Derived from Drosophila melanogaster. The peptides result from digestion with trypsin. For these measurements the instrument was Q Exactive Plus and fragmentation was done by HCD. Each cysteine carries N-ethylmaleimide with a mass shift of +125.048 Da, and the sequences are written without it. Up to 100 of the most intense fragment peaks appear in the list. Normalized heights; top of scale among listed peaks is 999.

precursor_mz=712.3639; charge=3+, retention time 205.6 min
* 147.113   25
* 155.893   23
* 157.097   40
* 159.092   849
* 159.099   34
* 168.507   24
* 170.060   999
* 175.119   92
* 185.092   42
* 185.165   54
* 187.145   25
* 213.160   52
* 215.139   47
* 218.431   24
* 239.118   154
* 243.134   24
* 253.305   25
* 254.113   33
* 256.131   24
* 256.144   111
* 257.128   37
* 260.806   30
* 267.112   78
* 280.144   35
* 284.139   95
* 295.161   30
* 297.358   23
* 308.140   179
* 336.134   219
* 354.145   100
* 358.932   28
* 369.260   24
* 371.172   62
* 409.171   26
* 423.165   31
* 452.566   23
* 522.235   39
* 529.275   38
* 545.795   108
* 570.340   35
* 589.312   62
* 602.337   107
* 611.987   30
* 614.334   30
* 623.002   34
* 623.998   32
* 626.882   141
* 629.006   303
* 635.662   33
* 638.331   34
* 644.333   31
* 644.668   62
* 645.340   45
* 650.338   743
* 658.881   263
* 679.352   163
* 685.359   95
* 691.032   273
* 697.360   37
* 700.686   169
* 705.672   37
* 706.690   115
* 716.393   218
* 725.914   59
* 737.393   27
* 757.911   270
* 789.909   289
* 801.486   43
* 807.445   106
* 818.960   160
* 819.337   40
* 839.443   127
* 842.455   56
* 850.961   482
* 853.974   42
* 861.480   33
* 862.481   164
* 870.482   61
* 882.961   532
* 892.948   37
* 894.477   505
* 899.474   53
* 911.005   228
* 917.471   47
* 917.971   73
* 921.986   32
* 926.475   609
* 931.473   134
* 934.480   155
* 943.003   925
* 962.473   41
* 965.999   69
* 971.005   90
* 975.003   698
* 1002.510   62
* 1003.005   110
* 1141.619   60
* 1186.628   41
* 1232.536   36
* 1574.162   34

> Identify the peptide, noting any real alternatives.
WPSSVM(+15.99)DLLRPTFPGM(+15.99)LR
Estimated confidence: high, 99%

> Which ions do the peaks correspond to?
943.003 y17-CH4SO++, 159.092 Imm-W, 650.338 y17+++, 975.003 y17++, 926.475 y16++, 882.961 y15++, 894.477 y16-CH4SO++, 850.961 y15-CH4SO++, 789.909 y13++, 691.032 precursor-CH4SO+++, 757.911 y13-CH4SO++, 658.881 y11++, 716.393 y12++, 934.480 y8+, 626.882 y11-CH4SO++, 839.443 y14++, 706.690 precursor-NH3+++, 256.144 a2+, 545.795 y9++, 602.337 y10++, 807.445 y14-CH4SO++, 284.139 b2+, 175.119 y1+, 917.971 y16-NH3++, 965.999 y17-H2O++, 589.312 y5+, 371.172 b3+, 870.482 y8-CH4SO+, 819.337 b7+, 570.340 y10-CH4SO++, 295.161 y5++